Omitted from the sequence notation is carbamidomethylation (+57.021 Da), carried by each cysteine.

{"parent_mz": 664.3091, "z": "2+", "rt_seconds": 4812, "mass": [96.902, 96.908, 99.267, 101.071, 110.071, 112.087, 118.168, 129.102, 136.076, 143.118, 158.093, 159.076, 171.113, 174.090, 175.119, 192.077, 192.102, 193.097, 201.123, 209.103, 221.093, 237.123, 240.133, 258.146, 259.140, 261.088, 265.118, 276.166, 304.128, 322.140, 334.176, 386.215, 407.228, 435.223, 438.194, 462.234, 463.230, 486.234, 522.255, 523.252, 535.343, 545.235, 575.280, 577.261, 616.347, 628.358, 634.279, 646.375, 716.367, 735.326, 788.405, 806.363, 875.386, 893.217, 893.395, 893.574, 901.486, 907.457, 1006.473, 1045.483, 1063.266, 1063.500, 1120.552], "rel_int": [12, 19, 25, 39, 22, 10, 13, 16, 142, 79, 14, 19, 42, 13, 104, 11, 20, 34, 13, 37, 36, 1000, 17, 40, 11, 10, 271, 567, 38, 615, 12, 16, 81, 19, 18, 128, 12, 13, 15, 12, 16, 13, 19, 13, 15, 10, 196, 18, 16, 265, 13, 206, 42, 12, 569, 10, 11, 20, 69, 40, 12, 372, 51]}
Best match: TYGLSATGDADTR
Probability: 99%
Modified residues: none; Formula: C54H86N16O23; Precursor error: -1.1 ppm; Intensity explained: 91%; Bonds covered: 10 of 12; Observed mass: 1326.604 Da
Fragment assignments:
Imm-R-NH3	112.09
Imm-Y	136.08
int GL-CO	143.12
y1-NH3	158.09
int SA	159.08
int GL	171.11
y1	175.12
int YG-CO	193.10
int LS	201.12
int YG	221.09
a2	237.12
int GLS-H2O	240.13
int GLS	258.15
y2-NH3	259.14
b2	265.12
y2	276.17
b3-H2O	304.13
b3	322.14
int YGL	334.18
a4	407.23
b4	435.22
y9-H2O 2+	438.19
y4	462.23
b5	522.26
y11-H2O 2+	523.25
b6-H2O	575.28
y5	577.26
y6	634.28
y7	735.33
y8	806.36
y9-H2O	875.39
y9	893.40
y10	1006.47
y11-H2O	1045.48
y11	1063.50

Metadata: Enzymatic digestion was performed using trypsin. Instrument: Q Exactive (fragmentation by HCD).